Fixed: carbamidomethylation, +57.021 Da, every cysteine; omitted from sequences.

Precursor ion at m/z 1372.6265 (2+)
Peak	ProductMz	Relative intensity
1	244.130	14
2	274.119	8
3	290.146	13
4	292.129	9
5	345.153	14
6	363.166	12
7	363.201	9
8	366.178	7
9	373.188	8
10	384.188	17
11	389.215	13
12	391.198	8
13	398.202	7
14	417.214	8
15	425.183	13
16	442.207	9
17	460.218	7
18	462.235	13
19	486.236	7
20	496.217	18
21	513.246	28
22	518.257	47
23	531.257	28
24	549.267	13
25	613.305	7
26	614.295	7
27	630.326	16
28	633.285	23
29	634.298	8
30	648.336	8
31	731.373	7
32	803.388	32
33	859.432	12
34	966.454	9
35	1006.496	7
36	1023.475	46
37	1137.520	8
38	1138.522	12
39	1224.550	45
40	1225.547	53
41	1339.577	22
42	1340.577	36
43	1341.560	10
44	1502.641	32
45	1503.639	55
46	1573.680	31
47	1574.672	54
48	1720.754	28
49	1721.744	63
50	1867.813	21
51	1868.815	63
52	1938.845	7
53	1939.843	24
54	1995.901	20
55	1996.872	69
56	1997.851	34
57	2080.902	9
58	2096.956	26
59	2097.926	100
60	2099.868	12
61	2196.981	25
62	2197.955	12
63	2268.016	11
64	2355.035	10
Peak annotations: 244.130 (b3), 274.119 (internal GFS-H2O), 290.146 (y2), 292.129 (internal GFS), 363.166 (internal GFSA), 363.201 (a4), 373.188 (b4-H2O), 389.215 (y3), 391.198 (b4), 460.218 (b5-H2O), 518.257 (y4), 531.257 (b6-H2O), 549.267 (b6), 630.326 (b7-H2O), 633.285 (y5), 648.336 (b7), 731.373 (b8-H2O), 803.388 (y7), 859.432 (b10-H2O), 966.454 (y8), 1006.496 (b11-H2O), 1023.475 (y9), 1137.520 (y10), 1224.550 (y11), 1225.547 (y11 13C), 1339.577 (y12), 1502.641 (y13), 1503.639 (y13 13C), 1573.680 (y14), 1574.672 (y14 13C), 1720.754 (y15), 1867.813 (y16), 1938.845 (y17)
Proposed peptide: SVGFSAVTGAFFAYDSNGYGIDEVDR (99%)
Modified residues: none
Chemical formula: C123H174N30O42
Matched intensity: 50%
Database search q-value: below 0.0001
From protein: Outer membrane porin (Pden_2763, A1B5Q3)
Residues: 182-207
Taxon: Paracoccus denitrificans
Observed mass: 2743.238 Da
Residues whose order the peaks leave open: S1-G3, S5-A6, T8-G9, G20-I21, D25-R26

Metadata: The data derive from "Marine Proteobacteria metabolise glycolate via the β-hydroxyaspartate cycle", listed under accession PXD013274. Organism of origin: Paracoccus denitrificans PD1222. Sample details: strain: PD1222; material: cells; time: mid-exponential phase; extract: SDS lysate, tryptic peptides (SP3). Proteins were digested with trypsin. Tandem mass spectra were obtained on Q Exactive.